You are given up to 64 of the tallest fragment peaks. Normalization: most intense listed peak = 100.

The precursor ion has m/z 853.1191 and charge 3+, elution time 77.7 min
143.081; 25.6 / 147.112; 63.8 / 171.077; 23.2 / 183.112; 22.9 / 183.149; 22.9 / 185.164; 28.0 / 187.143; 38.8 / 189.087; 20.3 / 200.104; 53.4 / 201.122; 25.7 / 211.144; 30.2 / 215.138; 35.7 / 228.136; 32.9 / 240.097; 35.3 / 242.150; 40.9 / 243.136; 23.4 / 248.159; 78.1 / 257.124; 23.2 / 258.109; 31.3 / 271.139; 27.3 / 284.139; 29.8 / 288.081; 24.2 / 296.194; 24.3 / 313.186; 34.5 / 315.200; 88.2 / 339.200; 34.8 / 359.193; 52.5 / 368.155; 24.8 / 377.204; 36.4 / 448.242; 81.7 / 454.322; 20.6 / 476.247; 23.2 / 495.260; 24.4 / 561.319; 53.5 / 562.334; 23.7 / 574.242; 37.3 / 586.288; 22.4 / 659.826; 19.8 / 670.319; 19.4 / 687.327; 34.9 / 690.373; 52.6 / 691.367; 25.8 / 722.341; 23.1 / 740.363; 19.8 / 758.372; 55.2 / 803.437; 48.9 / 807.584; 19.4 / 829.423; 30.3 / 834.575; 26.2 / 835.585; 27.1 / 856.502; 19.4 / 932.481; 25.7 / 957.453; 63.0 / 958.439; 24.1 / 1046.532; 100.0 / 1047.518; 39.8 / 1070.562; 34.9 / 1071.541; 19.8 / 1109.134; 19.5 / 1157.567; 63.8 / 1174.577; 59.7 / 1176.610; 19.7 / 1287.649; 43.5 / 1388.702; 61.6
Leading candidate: STEQQLAAQLVTLQNELELAETK 99%
Modified residues: none | Formula: C109H185N29O41 | Share of listed intensity explained: 64% | Bonds covered: 17 of 22 | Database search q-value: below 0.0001 | Residues whose order the peaks leave open: S1-T2, E3-Q5, A8-Q9, T12-L13
Matched peaks:
y1	147.112
y2	248.159
y3	377.204
y4	448.242
y5	561.319
y6	690.373
y7	803.437
y8	932.481
y9	1046.532
y10	1174.577
y12	1388.702
b2	189.087
b5	574.242
b6	687.327
b7	758.372
b9	957.453
b10	1070.562
y3-H2O	359.193
y10-NH3	1157.567
y21-NH3++	1176.610
b2-H2O	171.077
b7-H2O	740.363
internal AA	143.081
internal VT-H2O	183.112
internal TL-CO	187.143
internal AQ	200.104
internal VT	201.122
internal TL	215.138
internal EQ-H2O	240.097
internal QL	242.150
internal QQ	257.124
internal EQ	258.109
internal AAQ	271.139
internal QLA	313.186

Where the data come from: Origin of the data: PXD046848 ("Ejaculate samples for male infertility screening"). Sample source (organism): Homo sapiens. Conditions of this sample: material: spermatozoa; clinical group: healthy normozoospermic fertile. Proteolytic enzyme: trypsin. Data acquired on Q Exactive HF.